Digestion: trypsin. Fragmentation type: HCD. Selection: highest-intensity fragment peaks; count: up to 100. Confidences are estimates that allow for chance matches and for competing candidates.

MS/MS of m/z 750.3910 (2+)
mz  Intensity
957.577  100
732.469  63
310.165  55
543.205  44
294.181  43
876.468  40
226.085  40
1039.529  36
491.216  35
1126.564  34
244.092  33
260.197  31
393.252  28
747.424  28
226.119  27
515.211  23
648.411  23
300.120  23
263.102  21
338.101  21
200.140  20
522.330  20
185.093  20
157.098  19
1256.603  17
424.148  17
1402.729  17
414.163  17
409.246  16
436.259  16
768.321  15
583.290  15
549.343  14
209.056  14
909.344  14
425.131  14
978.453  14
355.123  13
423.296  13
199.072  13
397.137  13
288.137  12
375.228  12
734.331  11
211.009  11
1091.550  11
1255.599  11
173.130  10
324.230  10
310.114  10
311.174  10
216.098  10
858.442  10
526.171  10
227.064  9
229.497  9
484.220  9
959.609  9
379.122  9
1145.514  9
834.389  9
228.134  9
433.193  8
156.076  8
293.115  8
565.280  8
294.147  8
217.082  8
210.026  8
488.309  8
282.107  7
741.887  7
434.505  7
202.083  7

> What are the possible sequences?
PSDNEPQPLLVYK (near certain)

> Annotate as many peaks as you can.
157.098 = a2; 185.093 = b2; 282.107 = b3-H2O; 300.120 = b3; 324.230 = PLL internal; 397.137 = b4-NH3; 409.246 = y3; 414.163 = b4; 423.296 = PLLV internal; 436.259 = PQPL internal; 515.211 = a5; 522.330 = y4; 543.205 = b5; 549.343 = PQPLL internal; 648.411 = PQPLLV internal; 732.469 = y6; 741.887 = p-NH3^2; 768.321 = b7; 957.577 = y8; 978.453 = b9; 1091.550 = b10; 1402.729 = y12

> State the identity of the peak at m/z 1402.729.
m/z 1402.729 is y12: the last 12 residues (SDNEPQPLLVYK), charge 1+.

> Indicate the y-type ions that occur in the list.
y3, y4, y6, y8 and y12.

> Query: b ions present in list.
b2, b3, b4, b5, b7, b9 and b10.

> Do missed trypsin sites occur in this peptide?
None.